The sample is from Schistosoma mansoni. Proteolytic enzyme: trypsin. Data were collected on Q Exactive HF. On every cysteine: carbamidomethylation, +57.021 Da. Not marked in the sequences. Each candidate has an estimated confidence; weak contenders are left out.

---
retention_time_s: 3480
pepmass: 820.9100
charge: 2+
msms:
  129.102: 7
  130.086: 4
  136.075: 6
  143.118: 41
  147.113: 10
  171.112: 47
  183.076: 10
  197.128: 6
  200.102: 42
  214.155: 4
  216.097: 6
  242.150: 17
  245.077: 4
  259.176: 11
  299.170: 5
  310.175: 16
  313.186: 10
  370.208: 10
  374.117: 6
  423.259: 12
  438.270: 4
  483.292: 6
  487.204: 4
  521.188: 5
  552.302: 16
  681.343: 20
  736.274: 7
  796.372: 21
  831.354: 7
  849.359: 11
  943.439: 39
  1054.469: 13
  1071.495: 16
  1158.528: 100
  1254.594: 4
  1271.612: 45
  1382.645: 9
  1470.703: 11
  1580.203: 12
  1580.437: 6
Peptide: AVAQLSQFDEELYK
Conf.: 99%
Error: -2.4 ppm | Share of listed intensity explained: 88% | Backbone bonds with an ion: 12 of 13 | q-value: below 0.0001 | Source protein: serine--tRNA ligase (G4VIZ9) | Position in protein: 237-250 | Observed mass: 1639.805 Da
Identified fragments:
y1 147.113
y2 310.175
y3 423.259
y4 552.302
y5 681.343
y6 796.372
y7 943.439
y8 1071.495
y9 1158.528
y10 1271.612
y12 1470.703
b2 171.112
b3 242.150
b4 370.208
b5 483.292
y1-H2O 129.102
y1-NH3 130.086
y8-NH3 1054.469
y10-NH3 1254.594
y11-NH3 1382.645
a2 143.118
a3 214.155
AQ internal 200.102
SQ internal 216.097
DE internal 245.077
VAQ internal 299.170
AQL internal 313.186
DEE internal 374.117
DEEL internal 487.204
FDEE internal 521.188
Y immonium 136.075